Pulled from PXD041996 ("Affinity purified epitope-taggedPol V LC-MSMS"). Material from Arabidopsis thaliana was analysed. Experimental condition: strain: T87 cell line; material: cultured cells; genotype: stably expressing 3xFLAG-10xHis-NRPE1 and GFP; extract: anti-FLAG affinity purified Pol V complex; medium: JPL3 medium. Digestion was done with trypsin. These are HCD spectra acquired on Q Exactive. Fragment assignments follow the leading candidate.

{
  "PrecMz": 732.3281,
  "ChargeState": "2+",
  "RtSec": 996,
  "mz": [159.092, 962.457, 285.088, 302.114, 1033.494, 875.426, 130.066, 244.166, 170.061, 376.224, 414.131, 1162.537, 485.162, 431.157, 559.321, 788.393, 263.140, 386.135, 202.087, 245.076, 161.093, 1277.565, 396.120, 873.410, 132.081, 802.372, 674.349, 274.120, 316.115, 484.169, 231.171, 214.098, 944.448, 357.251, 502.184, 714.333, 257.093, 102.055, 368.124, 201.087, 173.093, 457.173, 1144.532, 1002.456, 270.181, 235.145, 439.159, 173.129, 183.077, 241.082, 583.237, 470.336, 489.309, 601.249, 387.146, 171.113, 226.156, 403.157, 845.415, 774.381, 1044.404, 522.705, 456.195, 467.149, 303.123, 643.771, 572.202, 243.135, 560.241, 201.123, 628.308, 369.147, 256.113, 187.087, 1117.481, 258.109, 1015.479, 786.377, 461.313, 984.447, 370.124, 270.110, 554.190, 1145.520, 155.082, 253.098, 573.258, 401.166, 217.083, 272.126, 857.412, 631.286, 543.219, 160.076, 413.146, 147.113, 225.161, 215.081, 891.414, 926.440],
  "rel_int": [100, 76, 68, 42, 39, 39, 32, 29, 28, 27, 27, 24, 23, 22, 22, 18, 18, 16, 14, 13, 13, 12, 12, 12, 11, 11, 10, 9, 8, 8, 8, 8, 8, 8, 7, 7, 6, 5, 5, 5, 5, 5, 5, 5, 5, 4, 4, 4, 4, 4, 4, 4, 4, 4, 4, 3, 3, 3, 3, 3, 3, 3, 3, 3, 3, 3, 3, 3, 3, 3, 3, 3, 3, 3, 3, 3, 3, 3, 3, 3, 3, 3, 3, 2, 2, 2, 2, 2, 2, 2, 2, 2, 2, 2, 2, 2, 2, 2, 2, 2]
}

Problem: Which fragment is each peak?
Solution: y2+ (161.093) | y5+ (559.321) | y6+ (674.349) | y7+ (788.393) | y8+ (875.426) | y9+ (962.457) | y10+ (1033.494) | y11+ (1162.537) | y12+ (1277.565) | b2+ (302.114) | b3+ (431.157) | y3-H2O+ (272.126) | y8-H2O+ (857.412) | y9-H2O+ (944.448) | y10-H2O+ (1015.479) | y11-H2O+ (1144.532) | y11-NH3+ (1145.520) | y11-NH3++ (573.258) | b3-H2O+ (413.146) | b9-NH3+ (1044.404) | b9-NH3++ (522.705) | b11-NH3++ (643.771) | a2+ (274.120) | internal EA-CO (173.093) | internal EA-H2O (183.077) | internal EA (201.087) | internal DE-CO (217.083) | internal LE (243.135) | internal DE (245.076) | internal DEA (316.115) | imm(E) (102.055) | imm(W) (159.092)

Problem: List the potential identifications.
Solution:
* WDEASSNDRLEAA (99%)

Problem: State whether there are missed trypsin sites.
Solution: 1 skipped, after R9.

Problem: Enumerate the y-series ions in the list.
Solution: y2, y5, y6, y7, y8, y9, y10, y11 and y12.

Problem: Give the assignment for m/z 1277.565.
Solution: The peak at m/z 1277.565 comes from y12+, that is, the last 12 residues (DEASSNDRLEAA), charge 1+.

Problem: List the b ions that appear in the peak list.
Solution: b2 and b3.